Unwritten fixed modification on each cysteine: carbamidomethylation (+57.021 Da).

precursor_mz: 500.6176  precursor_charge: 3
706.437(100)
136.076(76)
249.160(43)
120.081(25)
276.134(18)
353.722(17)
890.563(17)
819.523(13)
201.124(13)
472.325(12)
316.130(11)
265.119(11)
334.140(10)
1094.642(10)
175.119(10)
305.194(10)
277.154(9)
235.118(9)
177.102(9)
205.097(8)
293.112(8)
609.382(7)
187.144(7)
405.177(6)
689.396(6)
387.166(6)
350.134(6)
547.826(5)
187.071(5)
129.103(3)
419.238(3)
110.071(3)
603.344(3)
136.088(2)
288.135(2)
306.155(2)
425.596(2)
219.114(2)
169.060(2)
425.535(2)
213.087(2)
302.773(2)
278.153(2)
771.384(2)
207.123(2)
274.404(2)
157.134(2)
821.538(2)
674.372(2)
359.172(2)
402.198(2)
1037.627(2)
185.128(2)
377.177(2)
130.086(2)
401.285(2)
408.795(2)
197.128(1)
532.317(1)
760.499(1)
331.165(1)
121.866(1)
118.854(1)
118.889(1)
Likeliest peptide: IYEGFALPHAILR
Chance of being right: 99%
Other possibilities: n/a
Modifications: none
Chemical formula: C72H110N18O17
Mass error: +0.9 ppm
Backbone bonds with an ion: 10 of 12
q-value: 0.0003
Protein: Actin, indirect flight muscle (Act88F, P83967)
Taxon: Drosophila melanogaster
Neutral mass: 1498.831 Da
What each peak is:
110.071 → H immonium
120.081 → F immonium
136.076 → Y immonium
157.134 → int(AL-CO)
169.060 → int(EG-H2O)
175.119 → y1
177.102 → int(GF-CO)
185.128 → int(AL)
187.071 → int(EG)
205.097 → int(GF)
207.123 → int(PH-CO)
219.114 → int(FA)
235.118 → int(PH)
249.160 → a2
265.119 → int(YE-CO)
276.134 → int(GFA)
277.154 → b2
293.112 → int(YE)
305.194 → y5^2
306.155 → int(PHA)
316.130 → int(EGF-H2O)
334.140 → int(EGF)
350.134 → int(YEG)
353.722 → y6^2
401.285 → y3
405.177 → int(EGFA)
419.238 → int(ALPH)
472.325 → y4
547.826 → y10^2
603.344 → y11-H2O^2
609.382 → y5
706.437 → y6
819.523 → y7
890.563 → y8
1037.627 → y9
1094.642 → y10

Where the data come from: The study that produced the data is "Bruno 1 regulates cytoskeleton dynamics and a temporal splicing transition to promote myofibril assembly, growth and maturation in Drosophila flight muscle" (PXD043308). Taxon: Drosophila melanogaster. The sample: material: flight muscle. Protein digestion was performed with trypsin. The instrument was Q Exactive HF, and the fragmentation method was HCD.